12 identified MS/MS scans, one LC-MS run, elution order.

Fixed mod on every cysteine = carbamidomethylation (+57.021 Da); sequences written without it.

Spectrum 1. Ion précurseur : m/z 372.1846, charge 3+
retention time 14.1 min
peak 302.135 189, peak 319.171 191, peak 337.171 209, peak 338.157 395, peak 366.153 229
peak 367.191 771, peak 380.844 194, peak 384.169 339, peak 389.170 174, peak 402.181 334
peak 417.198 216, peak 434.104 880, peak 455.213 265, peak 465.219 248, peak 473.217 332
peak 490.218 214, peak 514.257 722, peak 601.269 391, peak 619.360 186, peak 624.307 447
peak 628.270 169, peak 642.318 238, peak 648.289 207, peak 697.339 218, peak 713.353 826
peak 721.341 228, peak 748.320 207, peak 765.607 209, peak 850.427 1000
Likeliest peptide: TYHAQFYGK - high
Calculated mass: 1113.5243 Da; Explained intensity: 53%; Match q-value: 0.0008; From protein: glucan endo-1,3-beta-D-glucosidase (P43SY_012118, A0AAD5LTQ3); Order not shown by the fragments: T1-Y2, Y7-K9
Peaks accounted for: 850.43 y7; 713.35 y6; 367.19 y3; 514.26 y4; 601.27 b5; 384.17 b3-H2O; 402.18 b3; 473.22 b4; 642.32 y5; 366.15 b6-NH3²⁺; 417.20 y7-NH3²⁺

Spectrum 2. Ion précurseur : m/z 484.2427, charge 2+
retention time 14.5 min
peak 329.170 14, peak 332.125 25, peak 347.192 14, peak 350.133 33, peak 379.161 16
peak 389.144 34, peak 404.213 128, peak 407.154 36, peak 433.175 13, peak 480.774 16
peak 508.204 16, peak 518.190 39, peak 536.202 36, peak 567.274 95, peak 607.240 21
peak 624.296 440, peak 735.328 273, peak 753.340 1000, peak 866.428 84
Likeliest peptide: TLEGYGEAK - high
Calculated mass: 966.4658 Da; Explained intensity: 91%; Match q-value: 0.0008; From protein: glucan 1,4-alpha-glucosidase (P43SY_011123, A0AAD5Q4I3); Order not shown by the fragments: E7-K9
Peaks accounted for: 753.34 y7; 624.30 y6; 735.33 y7-H2O; 404.21 y4; 567.27 y5; 866.43 y8; 407.15 int. EGYG; 350.13 int. EGY; 332.13 int. EGY-H2O; 347.19 y3

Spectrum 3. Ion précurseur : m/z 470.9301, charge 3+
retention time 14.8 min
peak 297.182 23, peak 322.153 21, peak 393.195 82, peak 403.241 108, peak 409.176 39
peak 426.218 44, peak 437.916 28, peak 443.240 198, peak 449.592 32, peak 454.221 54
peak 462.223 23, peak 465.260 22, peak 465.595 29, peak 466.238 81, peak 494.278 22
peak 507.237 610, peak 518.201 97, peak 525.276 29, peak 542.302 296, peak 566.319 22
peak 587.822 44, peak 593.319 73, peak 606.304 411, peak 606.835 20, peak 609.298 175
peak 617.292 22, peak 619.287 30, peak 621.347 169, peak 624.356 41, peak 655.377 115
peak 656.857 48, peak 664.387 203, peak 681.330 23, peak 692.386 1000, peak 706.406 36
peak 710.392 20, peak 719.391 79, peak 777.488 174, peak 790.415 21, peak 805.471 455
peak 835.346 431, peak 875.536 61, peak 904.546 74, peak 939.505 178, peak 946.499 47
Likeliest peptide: VHRDLAIVNAM(ox)R - high
Calculated mass: 1409.7562 Da; Explained intensity: 60%; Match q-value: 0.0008; From protein: Alpha-amylase (Poli38472_006829, A0A8K1FDE6); Order not shown by the fragments: V1-H2, R3-L5, M11-R12
Peaks accounted for: 692.39 b6; 507.24 y4; 805.47 b7; 606.30 y5; 664.39 a6; 443.24 y4-CH4SO; 621.35 b5; 403.24 b7²⁺; 393.20 y3; 719.39 y6; 904.55 b8; 587.82 y10²⁺; 449.59 p-CH4SO³⁺; 790.42 y7; 322.15 y2

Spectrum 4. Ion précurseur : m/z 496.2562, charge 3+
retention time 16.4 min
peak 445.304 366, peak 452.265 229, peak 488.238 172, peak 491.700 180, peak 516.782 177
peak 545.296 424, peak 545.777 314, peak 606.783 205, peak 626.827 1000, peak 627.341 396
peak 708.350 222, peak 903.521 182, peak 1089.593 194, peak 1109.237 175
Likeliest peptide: AYYGETDEIVAKK - fairly high
Calculated mass: 1485.7351 Da; Explained intensity: 57%; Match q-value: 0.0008; From protein: Triosephosphate isomerase (P43SY_005289, A0AAD5Q5F9); Order not shown by the fragments: T6-K13
Peaks accounted for: 626.83 y11²⁺; 545.30 y10²⁺; 452.27 y8²⁺; 708.35 y12²⁺; 1089.59 y10; 903.52 y8; 516.78 y9²⁺

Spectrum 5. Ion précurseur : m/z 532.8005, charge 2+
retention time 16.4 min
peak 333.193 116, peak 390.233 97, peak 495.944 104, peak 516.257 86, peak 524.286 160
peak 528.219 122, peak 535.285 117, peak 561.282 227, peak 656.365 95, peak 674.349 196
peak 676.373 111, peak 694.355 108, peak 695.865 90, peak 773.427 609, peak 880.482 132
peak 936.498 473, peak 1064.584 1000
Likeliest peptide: KYVIGGNWK - high
Calculated mass: 1063.5815 Da; Explained intensity: 72%; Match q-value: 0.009; Order not shown by the fragments: G5-N7, W8-K9
Peaks accounted for: 1064.58 p; 773.43 y7; 936.50 y8; 561.28 y5; 674.35 y6; 524.29 p-NH3²⁺; 333.19 y2

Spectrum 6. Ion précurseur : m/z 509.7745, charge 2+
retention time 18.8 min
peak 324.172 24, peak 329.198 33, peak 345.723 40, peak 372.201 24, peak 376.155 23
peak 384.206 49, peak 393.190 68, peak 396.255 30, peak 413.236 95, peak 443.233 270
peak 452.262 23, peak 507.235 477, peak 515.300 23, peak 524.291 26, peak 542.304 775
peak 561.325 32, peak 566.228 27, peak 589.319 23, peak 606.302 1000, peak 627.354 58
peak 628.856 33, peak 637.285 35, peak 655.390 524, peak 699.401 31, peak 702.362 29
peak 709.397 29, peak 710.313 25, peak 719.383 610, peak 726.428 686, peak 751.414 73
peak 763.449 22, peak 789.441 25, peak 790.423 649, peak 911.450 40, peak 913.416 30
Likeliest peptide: DLAIVNAM(ox)R - high
Calculated mass: 1017.5277 Da; Explained intensity: 87%; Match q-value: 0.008; From protein: Alpha-amylase (Poli38472_006829, A0A8K1FDE6); Order not shown by the fragments: A7-R9
Peaks accounted for: 606.30 y5; 542.30 y5-CH4SO; 726.43 y7-CH4SO; 790.42 y7; 719.38 y6; 655.39 y6-CH4SO; 507.24 y4; 443.23 y4-CH4SO; 413.24 b4; 393.19 y3; 702.36 y6-NH3; 452.26 y8²⁺

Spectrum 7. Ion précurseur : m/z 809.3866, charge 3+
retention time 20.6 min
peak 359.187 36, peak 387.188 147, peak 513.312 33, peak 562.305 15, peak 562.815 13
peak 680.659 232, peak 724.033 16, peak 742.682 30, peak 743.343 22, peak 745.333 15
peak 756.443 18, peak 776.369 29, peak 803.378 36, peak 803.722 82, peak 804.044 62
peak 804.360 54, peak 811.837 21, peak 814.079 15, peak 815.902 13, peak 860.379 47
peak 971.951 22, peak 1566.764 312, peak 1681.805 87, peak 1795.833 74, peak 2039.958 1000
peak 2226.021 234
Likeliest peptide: VTGEPFNDPWCRPQNDGPALR - fairly high
Calculated mass: 2425.1233 Da; Explained intensity: 76%; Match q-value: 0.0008; From protein: glucan 1,4-alpha-glucosidase (P43SY_011123, A0AAD5Q4I3); Order not shown by the fragments: V1-T2, G3-E4, P9-C11, R12-D16, G17-R21
Peaks accounted for: 2039.96 y17; 1566.76 y13; 2226.02 y19; 387.19 b4; 1681.81 y14; 1795.83 y15; 860.38 b8; 803.38 p-H2O³⁺; 513.31 y5; 742.68 y19³⁺; 971.95 y16²⁺; 562.31 y10²⁺

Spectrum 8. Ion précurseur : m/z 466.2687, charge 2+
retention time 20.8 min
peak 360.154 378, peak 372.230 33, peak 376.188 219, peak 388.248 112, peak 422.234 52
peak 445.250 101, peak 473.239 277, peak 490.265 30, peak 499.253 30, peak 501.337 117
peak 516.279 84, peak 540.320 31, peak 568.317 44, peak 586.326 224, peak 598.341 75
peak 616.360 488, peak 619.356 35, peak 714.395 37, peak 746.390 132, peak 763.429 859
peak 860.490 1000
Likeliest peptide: APFDLIQK - high
Calculated mass: 930.5175 Da; Explained intensity: 80%; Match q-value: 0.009; From protein: Apple domain-containing protein (P43SY_006178, A0AAD5M8I2); Order not shown by the fragments: I6-K8
Peaks accounted for: 860.49 y7; 763.43 y6; 616.36 y5; 360.15 int. PFD; 473.24 int. PFDL; 746.39 y6-NH3; 501.34 y4; 388.25 y3; 598.34 y5-H2O; 422.23 y7-NH3²⁺

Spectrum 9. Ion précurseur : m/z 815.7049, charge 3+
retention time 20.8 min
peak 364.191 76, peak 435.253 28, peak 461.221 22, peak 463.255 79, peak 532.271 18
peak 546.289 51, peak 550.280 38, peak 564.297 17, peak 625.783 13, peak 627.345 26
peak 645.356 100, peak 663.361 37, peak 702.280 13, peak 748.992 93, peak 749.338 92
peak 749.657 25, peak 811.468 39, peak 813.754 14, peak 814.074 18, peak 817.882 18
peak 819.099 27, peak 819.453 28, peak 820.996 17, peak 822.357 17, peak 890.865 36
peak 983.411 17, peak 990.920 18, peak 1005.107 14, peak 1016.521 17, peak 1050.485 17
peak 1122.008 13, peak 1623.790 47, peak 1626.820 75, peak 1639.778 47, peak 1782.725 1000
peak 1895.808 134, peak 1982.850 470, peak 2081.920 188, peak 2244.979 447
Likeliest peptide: TVYVSLPSLCCDECAKTPGCK - fairly high
Calculated mass: 2444.0844 Da; Explained intensity: 79%; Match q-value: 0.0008; From protein: Apple domain-containing protein (P43SY_011632, A0AAD5L558); Order not shown by the fragments: T1-V2, P7-D12, E13-T17, G19-K21
Peaks accounted for: 1782.73 y15; 1982.85 y17; 2244.98 y19; 2081.92 b18; 1895.81 y16; 645.36 b6-H2O; 748.99 y19³⁺; 463.26 b4; 364.19 b3; 550.28 b5; 663.36 b6; 461.22 y4; 532.27 b5-H2O; 1050.49 y9; 983.41 y17-NH3²⁺

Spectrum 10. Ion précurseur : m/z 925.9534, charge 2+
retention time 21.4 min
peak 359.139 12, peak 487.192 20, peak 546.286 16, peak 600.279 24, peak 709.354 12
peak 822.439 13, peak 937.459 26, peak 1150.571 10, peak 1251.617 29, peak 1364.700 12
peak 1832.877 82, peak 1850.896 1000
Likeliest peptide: CPTQLTNVDLYGNDIK - fairly high
Calculated mass: 1849.8880 Da; Explained intensity: 93%; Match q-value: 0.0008; From protein: Apple domain-containing protein (P43SY_011632, A0AAD5L558); Order not shown by the fragments: C1-T3, N7-V8, G12-K16
Peaks accounted for: 1850.90 p; 1251.62 y11; 937.46 y8; 600.28 b5; 487.19 b4; 546.29 y5; 822.44 y7; 1364.70 y12; 359.14 b3; 709.35 y6; 1150.57 y10

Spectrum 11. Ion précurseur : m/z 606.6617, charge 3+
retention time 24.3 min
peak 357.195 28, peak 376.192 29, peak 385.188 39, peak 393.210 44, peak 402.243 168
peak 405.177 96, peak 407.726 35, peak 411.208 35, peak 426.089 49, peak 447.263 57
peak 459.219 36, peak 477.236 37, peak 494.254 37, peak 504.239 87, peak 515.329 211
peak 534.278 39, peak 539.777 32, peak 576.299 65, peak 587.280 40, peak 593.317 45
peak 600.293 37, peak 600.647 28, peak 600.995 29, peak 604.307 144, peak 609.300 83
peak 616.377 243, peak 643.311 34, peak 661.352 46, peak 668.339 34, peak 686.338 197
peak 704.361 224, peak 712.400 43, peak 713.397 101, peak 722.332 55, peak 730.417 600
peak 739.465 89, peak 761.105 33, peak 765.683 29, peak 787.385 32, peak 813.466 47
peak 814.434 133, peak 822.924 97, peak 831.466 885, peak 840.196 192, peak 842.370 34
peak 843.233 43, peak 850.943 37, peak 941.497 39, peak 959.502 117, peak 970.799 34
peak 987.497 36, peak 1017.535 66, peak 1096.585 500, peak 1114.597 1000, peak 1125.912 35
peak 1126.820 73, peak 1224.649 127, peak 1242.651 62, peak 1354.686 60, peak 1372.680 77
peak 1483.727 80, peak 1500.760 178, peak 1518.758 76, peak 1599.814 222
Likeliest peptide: VTVFEQPWTNTLQVR - high
Calculated mass: 1816.9472 Da; Explained intensity: 76%; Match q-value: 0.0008; From protein: AB hydrolase-1 domain-containing protein (P43SY_003478, A0AAD5LNI1); Order not shown by the fragments: V1-V3, Q13-R15
Peaks accounted for: 1114.60 y9; 831.47 y7; 730.42 y6; 1096.59 y9-H2O; 616.38 y5; 704.36 b6; 1599.81 y13-H2O; 515.33 y4; 686.34 b6-H2O; 1500.76 y12-H2O; 402.24 y3; 814.43 y7-NH3; 1224.65 y10-H2O; 959.50 a8; 713.40 y6-NH3; 405.18 int. FEQ; 1518.76 y12; 1017.54 y8; 576.30 b5; 1242.65 y10; 1354.69 y11-NH3; 447.26 b4; 813.47 y7-H2O; 712.40 y6-H2O; 385.19 int. PWT; 850.94 y14-H2O²⁺; 477.24 int. TVFE; 987.50 b8; 407.73 y7-NH3²⁺; 357.20 y6-NH3²⁺; 600.65 p-H2O³⁺

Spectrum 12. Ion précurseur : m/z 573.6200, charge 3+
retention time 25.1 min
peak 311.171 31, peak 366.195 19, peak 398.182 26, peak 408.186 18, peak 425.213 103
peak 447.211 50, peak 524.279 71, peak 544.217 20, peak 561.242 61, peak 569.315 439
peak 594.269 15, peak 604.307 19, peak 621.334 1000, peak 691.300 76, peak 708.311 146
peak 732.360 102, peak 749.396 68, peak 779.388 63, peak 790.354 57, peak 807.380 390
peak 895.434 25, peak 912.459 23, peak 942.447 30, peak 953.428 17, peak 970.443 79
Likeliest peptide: NPWYFVYQPVSYR - high
Calculated mass: 1717.8253 Da; Explained intensity: 80%; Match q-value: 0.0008; From protein: Alpha-amylase (Poli38472_009036, A0A8K1CJT6); Order not shown by the fragments: N1-W3, S11-R13
Peaks accounted for: 621.33 y5; 807.38 b6; 708.31 b5; 425.21 y3; 732.36 y6-NH3; 970.44 b7; 524.28 y4; 749.40 y6; 779.39 a6; 561.24 b4; 790.35 b6-NH3; 311.17 y5²⁺; 942.45 a7; 398.18 b3; 895.43 y7-NH3; 912.46 y7; 544.22 b4-NH3; 604.31 y5-NH3; 366.20 y6-H2O²⁺; 408.19 y3-NH3; 594.27 int. PWYF

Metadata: The specimen is from Pythium sp. PV So7. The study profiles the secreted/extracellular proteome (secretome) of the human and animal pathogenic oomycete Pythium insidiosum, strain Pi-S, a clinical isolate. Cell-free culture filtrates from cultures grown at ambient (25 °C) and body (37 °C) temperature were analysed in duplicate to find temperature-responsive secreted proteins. Recorded for this sample: strain: Pi-S; material: cell-free culture filtrate; medium: Sabouraud dextrose broth; time: 7 days; treatment: 25 °C (ambient temperature). Enzyme used for proteolysis: trypsin. Measurements were performed with Bruker Daltonics micrOTOF series as the instrument.